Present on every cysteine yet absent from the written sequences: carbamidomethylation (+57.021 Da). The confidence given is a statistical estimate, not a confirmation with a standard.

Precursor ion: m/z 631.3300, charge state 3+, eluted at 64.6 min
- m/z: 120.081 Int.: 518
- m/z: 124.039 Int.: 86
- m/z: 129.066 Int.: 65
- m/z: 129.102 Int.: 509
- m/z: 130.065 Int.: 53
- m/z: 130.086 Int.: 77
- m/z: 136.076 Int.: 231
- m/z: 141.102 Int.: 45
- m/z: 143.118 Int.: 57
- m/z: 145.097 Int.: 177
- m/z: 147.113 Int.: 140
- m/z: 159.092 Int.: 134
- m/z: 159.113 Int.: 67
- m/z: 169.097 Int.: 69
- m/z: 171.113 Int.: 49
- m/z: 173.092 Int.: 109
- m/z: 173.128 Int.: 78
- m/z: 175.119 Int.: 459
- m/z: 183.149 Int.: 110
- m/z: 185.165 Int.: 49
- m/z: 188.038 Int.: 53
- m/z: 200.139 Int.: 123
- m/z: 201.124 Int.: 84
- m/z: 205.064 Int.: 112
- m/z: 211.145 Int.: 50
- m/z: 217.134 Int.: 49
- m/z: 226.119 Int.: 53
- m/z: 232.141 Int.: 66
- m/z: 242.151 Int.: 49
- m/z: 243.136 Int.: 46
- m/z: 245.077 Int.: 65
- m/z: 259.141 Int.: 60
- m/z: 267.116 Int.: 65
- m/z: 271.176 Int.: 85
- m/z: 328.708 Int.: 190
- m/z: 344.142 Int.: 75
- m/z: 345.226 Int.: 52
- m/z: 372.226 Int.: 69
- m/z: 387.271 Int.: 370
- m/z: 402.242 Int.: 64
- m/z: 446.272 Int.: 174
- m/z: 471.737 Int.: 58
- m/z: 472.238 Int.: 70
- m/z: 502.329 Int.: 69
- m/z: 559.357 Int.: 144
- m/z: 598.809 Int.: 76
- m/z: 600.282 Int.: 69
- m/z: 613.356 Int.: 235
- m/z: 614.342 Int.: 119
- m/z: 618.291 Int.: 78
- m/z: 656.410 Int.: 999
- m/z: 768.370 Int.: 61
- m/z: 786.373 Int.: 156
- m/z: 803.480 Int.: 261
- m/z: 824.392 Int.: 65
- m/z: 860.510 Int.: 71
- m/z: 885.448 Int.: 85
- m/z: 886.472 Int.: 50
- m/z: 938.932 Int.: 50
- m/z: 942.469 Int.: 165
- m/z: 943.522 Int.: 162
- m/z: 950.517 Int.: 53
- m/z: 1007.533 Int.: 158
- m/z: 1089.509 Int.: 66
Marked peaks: 656.410 [y6], 120.081 [imm F], 175.119 [y1], 803.480 [y7], 328.708 [y6^2], 446.272 [y4], 942.469 [b10], 1007.533 [y9], 786.373 [b8], 559.357 [y5], 200.139 [b2], 205.064 [internal GM[Oxidation]], 183.149 [internal PL-CO], 271.176 [y5-H2O^2], 885.448 [b9], 618.291 [b6], 600.282 [b6-H2O], 169.097 [internal PA], 232.141 [y2], 1089.509 [b11], 402.242 [y7^2], 768.370 [b8-H2O], 471.737 [b10^2], 143.118 [internal AV-CO], 950.517 [y8], 345.226 [y3], 211.145 [internal PL], 171.113 [internal AV], 141.102 [internal PA-CO]
Sequence: AKMEGTPAVGM[Oxidation]FPLTLGR
Chance of being right: 99%
PTMs: oxidation on M11
Molecular formula: C83H138N22O24S2
Calculated mass: 1890.9696 Da
Error: -0.7 ppm
Bonds covered: 12 of 17
Source protein: N-acetylmuramoyl-L-alanine amidase (pglyrp2, A0A8P4G1N3)
Location: 141-158
Species: Dicentrarchus labrax
Observed mass: 1890.968 Da

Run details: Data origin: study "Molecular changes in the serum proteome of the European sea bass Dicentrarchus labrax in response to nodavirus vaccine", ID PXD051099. Organism of origin: Dicentrarchus labrax. Recorded for this sample: material: blood serum. Enzyme: trypsin. Acquired on Orbitrap Exploris 480.